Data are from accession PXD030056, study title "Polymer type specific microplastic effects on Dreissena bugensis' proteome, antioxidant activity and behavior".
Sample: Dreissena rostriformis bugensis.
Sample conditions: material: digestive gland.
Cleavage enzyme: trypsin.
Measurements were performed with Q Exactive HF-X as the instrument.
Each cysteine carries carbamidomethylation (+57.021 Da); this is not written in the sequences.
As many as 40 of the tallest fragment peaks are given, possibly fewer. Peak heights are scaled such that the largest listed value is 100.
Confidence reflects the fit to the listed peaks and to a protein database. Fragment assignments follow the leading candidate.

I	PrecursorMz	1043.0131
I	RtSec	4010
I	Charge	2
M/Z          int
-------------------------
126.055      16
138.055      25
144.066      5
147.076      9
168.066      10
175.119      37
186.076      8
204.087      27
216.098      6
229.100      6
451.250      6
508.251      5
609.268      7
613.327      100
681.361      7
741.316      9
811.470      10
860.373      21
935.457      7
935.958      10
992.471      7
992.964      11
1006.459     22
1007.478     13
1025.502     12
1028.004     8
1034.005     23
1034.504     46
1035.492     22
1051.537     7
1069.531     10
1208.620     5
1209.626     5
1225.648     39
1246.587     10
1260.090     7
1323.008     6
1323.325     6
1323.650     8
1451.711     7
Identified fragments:
* 175.119 = y1 +R
* 811.470 = y6
* 1225.648 = y10
* 613.327 = y10++
* 935.457 = y17++
* 216.098 = b2 +SQ
* 860.373 = b9
* 451.250 = y3-NH3
* 681.361 = y5-NH3
* 1208.620 = y10-NH3
* 1323.650 = y11-NH3
* 1451.711 = y12-NH3
* 1034.005 = precursor-H2O++
* 1034.504 = precursor-NH3++
* 935.958 = y17++ isotope
* 1209.626 = y10-NH3 isotope
Assignment: SQGGSSIQDGEVELMVHRR (0.60)